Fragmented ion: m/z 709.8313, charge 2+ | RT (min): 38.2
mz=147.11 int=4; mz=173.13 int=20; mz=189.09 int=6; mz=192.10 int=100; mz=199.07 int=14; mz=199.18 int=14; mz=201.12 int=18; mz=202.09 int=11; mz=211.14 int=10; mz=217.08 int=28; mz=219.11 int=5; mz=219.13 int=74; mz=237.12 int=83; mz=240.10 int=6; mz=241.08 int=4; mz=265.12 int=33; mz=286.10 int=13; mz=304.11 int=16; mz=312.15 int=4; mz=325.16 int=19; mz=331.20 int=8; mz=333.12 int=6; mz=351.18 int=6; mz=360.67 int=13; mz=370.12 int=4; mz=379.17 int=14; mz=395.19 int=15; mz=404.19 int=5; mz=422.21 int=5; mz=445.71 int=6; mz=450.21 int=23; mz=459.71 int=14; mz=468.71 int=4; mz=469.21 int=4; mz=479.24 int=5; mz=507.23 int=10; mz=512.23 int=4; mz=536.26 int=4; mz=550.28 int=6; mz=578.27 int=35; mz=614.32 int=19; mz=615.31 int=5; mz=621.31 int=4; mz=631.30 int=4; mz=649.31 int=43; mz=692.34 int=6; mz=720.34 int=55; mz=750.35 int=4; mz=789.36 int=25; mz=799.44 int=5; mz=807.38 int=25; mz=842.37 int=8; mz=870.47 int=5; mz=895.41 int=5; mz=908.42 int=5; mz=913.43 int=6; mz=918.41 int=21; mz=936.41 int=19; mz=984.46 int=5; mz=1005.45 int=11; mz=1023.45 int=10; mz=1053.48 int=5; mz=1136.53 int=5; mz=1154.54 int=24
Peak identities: {"y2-H2O": 201.12, "y2": 219.13, "a2": 237.12, "b2": 265.12, "int(SES-H2O)": 286.10, "int(SES)": 304.11, "int(PSGH)": 379.17, "int(PSGHA)": 450.21, "int(PSGHAG)": 507.23, "b12 2+": 536.26, "b9": 842.37, "b10-H2O": 895.41, "b10": 913.43, "b11": 984.46, "b12-H2O": 1053.48, "y13-H2O": 1136.53, "y13": 1154.54}
Leading candidate: YTPSGHAGAAASESL
Confidence: fair
Measured neutral mass: 1417.648 Da

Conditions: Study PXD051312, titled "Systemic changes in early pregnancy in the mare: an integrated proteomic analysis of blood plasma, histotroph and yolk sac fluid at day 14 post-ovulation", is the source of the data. The sample material stems from Equus caballus. Protein cleavage by trypsin. The fragmentation method was HCD.